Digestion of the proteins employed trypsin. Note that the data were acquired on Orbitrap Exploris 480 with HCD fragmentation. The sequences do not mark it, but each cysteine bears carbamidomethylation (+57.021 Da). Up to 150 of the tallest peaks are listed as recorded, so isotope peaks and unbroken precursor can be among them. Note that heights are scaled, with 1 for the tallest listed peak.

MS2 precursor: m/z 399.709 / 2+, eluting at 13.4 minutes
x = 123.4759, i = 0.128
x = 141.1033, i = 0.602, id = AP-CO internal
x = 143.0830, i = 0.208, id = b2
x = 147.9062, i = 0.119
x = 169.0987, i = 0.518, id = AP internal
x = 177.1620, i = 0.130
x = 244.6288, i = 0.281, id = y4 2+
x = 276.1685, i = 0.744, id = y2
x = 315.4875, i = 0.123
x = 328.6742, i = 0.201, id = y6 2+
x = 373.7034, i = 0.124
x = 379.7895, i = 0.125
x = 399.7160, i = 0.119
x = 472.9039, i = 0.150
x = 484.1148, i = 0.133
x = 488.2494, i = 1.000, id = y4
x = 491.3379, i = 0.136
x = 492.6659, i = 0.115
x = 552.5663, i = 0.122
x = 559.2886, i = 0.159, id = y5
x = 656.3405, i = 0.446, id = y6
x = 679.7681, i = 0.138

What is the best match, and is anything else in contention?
{"AAPAPDTR": 0.99}

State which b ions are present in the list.
b2.